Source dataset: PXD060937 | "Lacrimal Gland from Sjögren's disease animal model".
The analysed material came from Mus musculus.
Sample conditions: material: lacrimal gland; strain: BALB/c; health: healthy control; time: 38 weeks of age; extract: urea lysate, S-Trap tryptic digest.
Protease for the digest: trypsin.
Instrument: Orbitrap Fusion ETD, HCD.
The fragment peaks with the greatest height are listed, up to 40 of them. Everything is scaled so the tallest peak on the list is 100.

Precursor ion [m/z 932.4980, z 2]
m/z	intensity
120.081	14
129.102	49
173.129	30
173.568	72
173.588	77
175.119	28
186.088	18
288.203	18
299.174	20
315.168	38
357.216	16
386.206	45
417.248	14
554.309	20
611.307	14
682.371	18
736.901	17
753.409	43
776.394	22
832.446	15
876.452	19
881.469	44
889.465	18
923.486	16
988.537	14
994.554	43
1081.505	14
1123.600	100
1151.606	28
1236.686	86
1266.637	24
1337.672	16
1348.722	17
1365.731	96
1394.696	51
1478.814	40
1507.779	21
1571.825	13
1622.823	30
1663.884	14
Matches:
1. TVNALEIELQAQHELR, confident, 99%
Modified residues: none | Elemental formula: C80H134N24O27 | Calculated mass: 1862.9850 Da | Precursor mass error: -1.9 ppm | Matched intensity: 60% | Protein match: Keratin, type I cuticular Ha3-I (Krt33a, Q8K0Y2) | Location: 278-293
Peak annotations: 1123.600 [y9] | 1365.731 [y11] | 1236.686 [y10] | 386.206 [b4] | 881.469 [y7] | 994.554 [y8] | 753.409 [y6] | 1478.814 [y12] | 315.168 [b3] | 173.129 [a2] | 175.119 [y1] | 554.309 [y4] | 299.174 [NAL internal] | 186.088 [NA internal] | 682.371 [y5] | 288.203 [y2] | 1348.722 [y11-NH3] | 923.486 [p-H2O^2+] | 832.446 [y14^2+] | 417.248 [y3] | 611.307 [b6-NH3] | 1663.884 [y14]